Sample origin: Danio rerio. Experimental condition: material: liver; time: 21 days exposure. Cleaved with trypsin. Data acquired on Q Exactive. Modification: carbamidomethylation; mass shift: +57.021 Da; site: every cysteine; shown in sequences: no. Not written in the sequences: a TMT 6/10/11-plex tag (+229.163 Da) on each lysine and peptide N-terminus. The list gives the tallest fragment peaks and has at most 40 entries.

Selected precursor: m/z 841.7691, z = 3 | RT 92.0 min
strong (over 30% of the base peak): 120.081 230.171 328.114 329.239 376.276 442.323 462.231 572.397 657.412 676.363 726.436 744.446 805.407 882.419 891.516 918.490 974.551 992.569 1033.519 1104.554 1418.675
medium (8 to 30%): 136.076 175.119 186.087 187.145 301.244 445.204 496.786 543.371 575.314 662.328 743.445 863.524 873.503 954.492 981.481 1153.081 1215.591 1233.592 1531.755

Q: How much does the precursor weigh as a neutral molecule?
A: 2522.285 Da = 3 × (m/z − 1.00728).

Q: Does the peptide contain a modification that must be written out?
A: No modifications to list.

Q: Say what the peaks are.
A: 120.081 immonium F | 175.119 y1 | 186.087 internal GQ | 230.171 intact tag | 301.244 a1 | 329.239 b1 | 442.323 b2 | 445.204 y4-NH3 | 462.231 y4 | 543.371 b3 | 575.314 y5 | 657.412 b4 | 676.363 y6 | 726.436 b5-H2O | 744.446 b5 | 805.407 y7 | 863.524 a6 | 873.503 b6-H2O | 891.516 b6 | 918.490 y8 | 974.551 b7-H2O | 992.569 b7 | 1033.519 y9 | 1104.554 y10 | 1215.591 y11-H2O | 1233.592 y11 | 1418.675 y13 | 1531.755 y14

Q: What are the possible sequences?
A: VLTNSFTIGQEADIETLTGER
Conf.: firm, 99%
Also possible: none

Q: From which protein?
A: Fatty acid binding protein 1-B.1 (fabp1b.1, Q4VBT1), residues 58 to 78.

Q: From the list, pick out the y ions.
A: y1, y4, y5, y6, y7, y8, y9, y10, y11, y13 and y14.